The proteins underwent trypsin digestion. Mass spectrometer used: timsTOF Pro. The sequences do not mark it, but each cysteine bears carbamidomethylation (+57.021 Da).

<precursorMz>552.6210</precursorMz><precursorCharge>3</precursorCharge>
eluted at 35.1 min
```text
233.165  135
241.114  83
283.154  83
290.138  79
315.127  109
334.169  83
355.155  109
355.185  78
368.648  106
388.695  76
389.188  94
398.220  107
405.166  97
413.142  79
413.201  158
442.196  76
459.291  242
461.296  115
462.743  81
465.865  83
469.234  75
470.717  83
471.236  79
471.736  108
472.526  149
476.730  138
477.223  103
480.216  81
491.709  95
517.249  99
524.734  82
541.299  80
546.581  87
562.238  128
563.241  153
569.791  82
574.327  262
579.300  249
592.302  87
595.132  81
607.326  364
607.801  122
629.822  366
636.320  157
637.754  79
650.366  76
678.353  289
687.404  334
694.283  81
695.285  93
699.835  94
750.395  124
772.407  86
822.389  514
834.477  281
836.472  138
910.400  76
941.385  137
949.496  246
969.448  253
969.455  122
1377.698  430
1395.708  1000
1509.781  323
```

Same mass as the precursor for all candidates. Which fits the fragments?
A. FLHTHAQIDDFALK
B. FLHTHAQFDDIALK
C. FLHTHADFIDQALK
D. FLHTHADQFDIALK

C

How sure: confident
Fragment annotation:
* 233.165 = a2
* 398.220 = b3
* 459.291 = y4
* 574.327 = y5
* 579.300 = y10^2+
* 629.822 = y11^2+
* 636.320 = b5
* 687.404 = y6
* 822.389 = b7
* 834.477 = y7
* 949.496 = y8
* 969.455 = b8
* 1377.698 = y12-H2O
* 1395.708 = y12